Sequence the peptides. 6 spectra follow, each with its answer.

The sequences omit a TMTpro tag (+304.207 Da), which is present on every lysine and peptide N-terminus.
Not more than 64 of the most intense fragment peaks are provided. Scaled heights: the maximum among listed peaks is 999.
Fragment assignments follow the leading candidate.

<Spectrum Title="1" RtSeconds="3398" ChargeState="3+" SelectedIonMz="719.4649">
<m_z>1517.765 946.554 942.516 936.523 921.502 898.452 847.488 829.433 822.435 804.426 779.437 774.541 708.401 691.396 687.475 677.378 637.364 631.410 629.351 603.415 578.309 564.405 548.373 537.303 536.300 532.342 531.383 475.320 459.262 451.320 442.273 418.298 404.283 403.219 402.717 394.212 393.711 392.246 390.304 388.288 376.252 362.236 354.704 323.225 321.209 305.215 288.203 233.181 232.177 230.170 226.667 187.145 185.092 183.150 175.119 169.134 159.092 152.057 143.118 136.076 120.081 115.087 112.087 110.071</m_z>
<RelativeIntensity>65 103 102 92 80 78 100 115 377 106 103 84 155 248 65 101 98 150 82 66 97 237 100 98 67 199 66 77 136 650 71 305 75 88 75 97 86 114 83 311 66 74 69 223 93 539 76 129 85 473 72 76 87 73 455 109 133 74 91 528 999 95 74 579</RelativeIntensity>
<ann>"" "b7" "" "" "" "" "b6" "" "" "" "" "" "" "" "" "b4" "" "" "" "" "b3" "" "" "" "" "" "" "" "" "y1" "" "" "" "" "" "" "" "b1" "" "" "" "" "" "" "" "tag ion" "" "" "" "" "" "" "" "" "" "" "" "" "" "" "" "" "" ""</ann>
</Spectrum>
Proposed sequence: SEGVVAVLLTKK (prob. 90%)
Matched intensity: 16%; Bond coverage: 6 of 11; Species: Homo sapiens; Order not fixed by the main ion series: E2-G3, V5-A6, L8-K11

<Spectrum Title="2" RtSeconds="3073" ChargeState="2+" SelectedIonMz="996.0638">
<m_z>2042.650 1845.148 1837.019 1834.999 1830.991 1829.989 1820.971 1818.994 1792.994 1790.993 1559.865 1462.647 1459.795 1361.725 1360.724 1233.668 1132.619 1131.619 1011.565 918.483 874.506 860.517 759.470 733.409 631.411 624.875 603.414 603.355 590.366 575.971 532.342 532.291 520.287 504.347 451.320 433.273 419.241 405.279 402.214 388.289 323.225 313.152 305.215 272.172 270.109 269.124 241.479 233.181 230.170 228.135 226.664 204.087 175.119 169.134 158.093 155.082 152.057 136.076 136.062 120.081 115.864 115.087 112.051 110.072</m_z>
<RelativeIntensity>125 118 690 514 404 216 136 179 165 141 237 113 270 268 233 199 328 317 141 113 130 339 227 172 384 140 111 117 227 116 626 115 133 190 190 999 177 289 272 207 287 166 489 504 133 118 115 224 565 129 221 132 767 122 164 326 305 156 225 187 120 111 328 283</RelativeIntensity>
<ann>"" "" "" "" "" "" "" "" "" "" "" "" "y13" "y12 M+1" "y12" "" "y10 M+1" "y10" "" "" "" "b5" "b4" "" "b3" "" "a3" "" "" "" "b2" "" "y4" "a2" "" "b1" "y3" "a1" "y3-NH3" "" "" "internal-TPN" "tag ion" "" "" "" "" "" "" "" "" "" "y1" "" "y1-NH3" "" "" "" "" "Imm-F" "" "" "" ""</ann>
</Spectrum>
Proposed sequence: QVVQTPNTVLSTPFR (prob. 99%)
Matched intensity: 43%; Bond coverage: 8 of 14; Species: Homo sapiens; Order not fixed by the main ion series: P6-S11, P13-F14

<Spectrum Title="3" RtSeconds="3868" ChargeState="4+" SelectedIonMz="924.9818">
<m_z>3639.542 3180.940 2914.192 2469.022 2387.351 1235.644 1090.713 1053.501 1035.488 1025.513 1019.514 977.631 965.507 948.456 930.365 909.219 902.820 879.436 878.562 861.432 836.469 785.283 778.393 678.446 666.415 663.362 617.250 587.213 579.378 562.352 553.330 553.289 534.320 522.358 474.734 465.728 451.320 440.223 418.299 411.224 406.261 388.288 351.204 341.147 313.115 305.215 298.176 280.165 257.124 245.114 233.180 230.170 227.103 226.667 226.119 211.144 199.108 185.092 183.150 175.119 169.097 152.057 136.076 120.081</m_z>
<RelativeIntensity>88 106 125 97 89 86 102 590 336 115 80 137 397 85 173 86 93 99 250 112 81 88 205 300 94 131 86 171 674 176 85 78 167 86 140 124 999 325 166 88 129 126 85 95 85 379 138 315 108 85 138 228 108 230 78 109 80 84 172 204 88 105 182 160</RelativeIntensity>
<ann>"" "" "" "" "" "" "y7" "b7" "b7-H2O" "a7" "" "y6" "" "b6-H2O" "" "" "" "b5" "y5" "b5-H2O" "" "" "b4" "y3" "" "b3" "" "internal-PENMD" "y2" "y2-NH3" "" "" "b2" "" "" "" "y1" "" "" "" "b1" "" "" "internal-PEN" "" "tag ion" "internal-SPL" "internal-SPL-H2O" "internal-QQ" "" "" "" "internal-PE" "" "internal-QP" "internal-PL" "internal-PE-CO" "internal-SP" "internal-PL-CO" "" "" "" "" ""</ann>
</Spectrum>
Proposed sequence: TQEDTSSPLSAAGQPENMDSQQLVSLVQK (prob. 90%)
Matched intensity: 58%; Bond coverage: 12 of 28; Species: Homo sapiens; Order not fixed by the main ion series: P8-Q22, S25-L26

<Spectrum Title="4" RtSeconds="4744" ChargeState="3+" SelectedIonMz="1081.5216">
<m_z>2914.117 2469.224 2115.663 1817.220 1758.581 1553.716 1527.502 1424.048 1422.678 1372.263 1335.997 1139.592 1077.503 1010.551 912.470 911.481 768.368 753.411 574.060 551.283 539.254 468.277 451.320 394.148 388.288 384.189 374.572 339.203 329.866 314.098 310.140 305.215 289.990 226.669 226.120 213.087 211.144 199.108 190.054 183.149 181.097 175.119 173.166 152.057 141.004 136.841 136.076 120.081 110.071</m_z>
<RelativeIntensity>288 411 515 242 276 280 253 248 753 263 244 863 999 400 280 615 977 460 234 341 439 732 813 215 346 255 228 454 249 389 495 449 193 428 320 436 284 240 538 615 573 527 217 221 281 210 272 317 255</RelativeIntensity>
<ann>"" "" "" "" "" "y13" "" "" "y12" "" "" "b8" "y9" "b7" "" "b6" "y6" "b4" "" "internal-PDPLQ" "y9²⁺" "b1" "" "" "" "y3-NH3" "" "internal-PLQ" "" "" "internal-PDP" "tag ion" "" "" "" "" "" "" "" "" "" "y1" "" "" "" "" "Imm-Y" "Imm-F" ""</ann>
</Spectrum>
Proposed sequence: YLGDASVEPDPLQMPTFPPDYGFPER (prob. 90%)
Matched intensity: 48%; Bond coverage: 10 of 25; Species: Homo sapiens; Order not fixed by the main ion series: L2-D4, A5-S6, P9-Q13, P15-F17, P18-D20, Y21-E25

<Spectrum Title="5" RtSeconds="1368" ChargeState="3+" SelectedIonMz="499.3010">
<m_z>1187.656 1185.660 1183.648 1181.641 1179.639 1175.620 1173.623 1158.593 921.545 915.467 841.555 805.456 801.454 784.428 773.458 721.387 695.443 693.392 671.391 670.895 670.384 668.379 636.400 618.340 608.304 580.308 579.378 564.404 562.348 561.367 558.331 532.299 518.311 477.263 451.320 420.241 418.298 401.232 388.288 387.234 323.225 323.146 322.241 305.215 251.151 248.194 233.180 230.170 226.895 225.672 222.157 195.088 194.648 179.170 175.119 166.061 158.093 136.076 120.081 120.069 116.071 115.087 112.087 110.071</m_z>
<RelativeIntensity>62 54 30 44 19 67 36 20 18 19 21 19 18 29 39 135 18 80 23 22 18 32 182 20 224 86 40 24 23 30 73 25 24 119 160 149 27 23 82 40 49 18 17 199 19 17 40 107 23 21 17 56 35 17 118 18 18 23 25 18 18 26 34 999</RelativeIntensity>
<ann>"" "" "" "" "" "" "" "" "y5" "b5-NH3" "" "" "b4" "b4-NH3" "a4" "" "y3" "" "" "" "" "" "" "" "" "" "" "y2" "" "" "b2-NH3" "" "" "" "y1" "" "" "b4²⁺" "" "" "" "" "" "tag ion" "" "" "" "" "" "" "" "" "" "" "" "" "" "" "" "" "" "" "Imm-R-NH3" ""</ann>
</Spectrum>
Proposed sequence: RNPEMLK (prob. 90%)
Matched intensity: 16%; Bond coverage: 4 of 6; Species: Homo sapiens; Order not fixed by the main ion series: R1-N2, P3-E4

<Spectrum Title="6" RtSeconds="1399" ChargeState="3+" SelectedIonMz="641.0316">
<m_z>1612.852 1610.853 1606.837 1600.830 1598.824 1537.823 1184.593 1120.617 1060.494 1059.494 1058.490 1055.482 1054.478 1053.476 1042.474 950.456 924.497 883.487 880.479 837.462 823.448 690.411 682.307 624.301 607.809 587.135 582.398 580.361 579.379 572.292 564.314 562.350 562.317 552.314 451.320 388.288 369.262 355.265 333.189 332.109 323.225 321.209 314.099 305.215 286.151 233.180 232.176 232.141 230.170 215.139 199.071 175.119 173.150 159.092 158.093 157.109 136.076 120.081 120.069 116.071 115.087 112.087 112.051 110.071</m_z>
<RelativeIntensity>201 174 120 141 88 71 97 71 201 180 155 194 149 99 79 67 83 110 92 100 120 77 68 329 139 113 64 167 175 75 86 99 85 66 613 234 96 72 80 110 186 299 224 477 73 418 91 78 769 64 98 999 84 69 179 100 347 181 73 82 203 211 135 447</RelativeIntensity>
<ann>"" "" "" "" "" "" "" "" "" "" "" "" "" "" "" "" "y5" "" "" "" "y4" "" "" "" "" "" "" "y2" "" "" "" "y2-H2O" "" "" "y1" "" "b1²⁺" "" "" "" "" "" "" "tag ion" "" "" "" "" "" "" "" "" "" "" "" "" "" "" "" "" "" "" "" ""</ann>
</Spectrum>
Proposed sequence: KEMTNEEK (prob. 90%)
Matched intensity: 15%; Bond coverage: 5 of 7; Species: Homo sapiens; Order not fixed by the main ion series: E2-M3, N5-E6

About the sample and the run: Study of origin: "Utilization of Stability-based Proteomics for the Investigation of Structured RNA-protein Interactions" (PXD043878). This one is from Homo sapiens. The sample: strain: LNCaP; material: nuclear lysate. The sample was digested using trypsin. The peptide ions were fragmented by HCD; the mass spectrometer was Orbitrap Exploris 480.